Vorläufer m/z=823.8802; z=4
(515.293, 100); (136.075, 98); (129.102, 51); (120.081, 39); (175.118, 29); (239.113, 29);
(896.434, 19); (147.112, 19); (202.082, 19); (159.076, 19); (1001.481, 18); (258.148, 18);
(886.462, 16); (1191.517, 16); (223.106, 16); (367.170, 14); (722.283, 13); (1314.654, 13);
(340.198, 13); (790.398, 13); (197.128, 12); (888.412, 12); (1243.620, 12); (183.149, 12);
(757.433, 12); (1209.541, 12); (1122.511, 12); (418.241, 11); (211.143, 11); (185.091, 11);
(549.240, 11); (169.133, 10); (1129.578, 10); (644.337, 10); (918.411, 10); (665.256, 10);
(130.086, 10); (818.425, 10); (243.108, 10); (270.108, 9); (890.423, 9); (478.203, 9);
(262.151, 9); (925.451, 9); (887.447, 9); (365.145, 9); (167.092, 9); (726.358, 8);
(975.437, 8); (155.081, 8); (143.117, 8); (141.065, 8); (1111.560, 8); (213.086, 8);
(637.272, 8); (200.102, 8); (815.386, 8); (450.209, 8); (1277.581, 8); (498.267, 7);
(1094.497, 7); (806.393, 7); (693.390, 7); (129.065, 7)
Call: SNYYH(cam)PVGFSYEPDGAHANKDELEPGVSR [more likely than not]
Ion assignments: 515.293 y(5), 136.075 Y immonium, 120.081 F immonium, 175.118 y(1), 896.434 y(17)^2, 202.082 b(2), 1001.481 y(9), 258.148 y(5)^2, 886.462 y(8), 1191.517 b(10)-H2O, 722.283 b(5), 1314.654 y(12), 790.398 y(15)^2, 197.128 PV internal, 1243.620 y(11), 757.433 y(7), 1209.541 b(10), 1122.511 b(9), 418.241 y(4), 185.091 PD-CO internal, 549.240 PDGAHA internal, 169.133 PV-CO internal, 1129.578 y(10), 644.337 y(6), 918.411 b(7), 270.108 PDG internal, 478.203 PDGAH internal, 262.151 y(2), 887.447 y(17)-H2O^2, 365.145 b(3), 726.358 y(13)^2, 975.437 b(8), 155.081 PG internal, 1111.560 y(10)-H2O, 213.086 PD internal, 1277.581 y(24)-NH3^2, 498.267 y(5)-NH3, 1094.497 a(9), 129.065 GA internal

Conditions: The sample under study is from Phaeodactylum tricornutum. Experimental condition: material: cells. Proteolytic enzyme: trypsin. Instrument | Q Exactive Plus.